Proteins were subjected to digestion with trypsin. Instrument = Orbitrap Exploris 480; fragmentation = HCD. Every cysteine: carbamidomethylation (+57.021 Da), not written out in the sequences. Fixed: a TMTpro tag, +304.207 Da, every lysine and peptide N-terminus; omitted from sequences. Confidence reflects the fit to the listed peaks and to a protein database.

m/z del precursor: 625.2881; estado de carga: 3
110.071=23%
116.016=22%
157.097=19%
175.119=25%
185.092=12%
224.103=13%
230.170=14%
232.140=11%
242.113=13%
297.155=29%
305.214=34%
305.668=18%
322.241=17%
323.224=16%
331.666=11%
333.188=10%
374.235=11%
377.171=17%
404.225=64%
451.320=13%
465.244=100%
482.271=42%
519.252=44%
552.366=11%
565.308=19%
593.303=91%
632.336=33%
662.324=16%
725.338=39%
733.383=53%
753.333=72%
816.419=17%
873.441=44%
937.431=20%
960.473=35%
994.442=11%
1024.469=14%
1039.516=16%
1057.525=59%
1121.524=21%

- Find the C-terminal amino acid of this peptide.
  Arginine, written R.

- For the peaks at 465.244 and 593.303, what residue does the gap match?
  The match is glutamine (Q): gap 128.059, residue mass 128.059.

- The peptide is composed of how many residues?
  14 residues in total.

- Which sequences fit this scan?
  CQCPSGM[Oxidation]TLDATGR (0.99)

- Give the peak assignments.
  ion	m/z
internal PS-28	157.10
y1	175.12
internal PS	185.09
internal PSG-18	224.10
y2	232.14
internal PSG	242.11
tag ion	305.21
y3	333.19
y4	404.23
b1	465.24
y5	519.25
a2	565.31
b2	593.30
y6	632.34
a3	725.34
y7	733.38
b3	753.33
y8-64	816.42
y9-64	873.44
precursor^2+	937.43
y10-64	960.47
b6	994.44
y10	1024.47
y11-64	1057.53
y11	1121.52

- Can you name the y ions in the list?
  y1, y2, y3, y4, y5, y6, y7, y10 and y11.

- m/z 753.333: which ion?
  That peak, m/z 753.333, is b3: the first 3 residues (CQC), charge 1+.

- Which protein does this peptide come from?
  Fibrillin-1 (FBN1, P35555), residues 935 to 948.

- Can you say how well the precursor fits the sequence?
  Calculated m/z 625.2890 implies an error of -1.5 ppm.